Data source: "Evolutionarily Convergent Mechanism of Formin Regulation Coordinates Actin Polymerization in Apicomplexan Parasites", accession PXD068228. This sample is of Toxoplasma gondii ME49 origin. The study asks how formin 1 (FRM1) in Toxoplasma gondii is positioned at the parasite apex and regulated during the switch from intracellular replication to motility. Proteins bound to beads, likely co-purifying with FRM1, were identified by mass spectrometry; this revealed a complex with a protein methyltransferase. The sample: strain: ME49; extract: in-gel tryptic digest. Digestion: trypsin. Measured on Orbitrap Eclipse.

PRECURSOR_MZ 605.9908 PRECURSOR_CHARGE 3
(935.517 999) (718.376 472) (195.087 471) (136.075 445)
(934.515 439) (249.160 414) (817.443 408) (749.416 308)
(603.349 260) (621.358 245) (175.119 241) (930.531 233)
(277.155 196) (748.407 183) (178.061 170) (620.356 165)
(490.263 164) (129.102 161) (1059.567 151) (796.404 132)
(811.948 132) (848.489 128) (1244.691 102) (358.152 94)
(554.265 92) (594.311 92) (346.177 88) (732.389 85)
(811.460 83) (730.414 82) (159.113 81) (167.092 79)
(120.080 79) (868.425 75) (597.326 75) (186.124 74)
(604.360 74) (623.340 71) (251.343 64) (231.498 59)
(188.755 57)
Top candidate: GHYTIGKEIVDLSLDR (prob. 99%)
Chemical formula: C80H130N22O26
Monoisotopic mass: 1814.9527 Da
Mass error: -1.2 ppm
Backbone bonds with an ion: 10 of 15
Protein's organism: Toxoplasma gondii
Precursor neutral mass: 1814.951 Da
Stretches of unproven order: G1-H2, T4-I5, G6-K7, S13-D15
Peak identities:
y1: 175.119
y4: 490.263
y5: 603.349
y6: 718.376
y7: 817.443
y8: 930.531
y9: 1059.567
y11: 1244.691
b2: 195.087
b3: 358.152
b5-H2O: 554.265
b8-H2O: 868.425
a2: 167.092
GK internal: 186.124
Y immonium: 136.075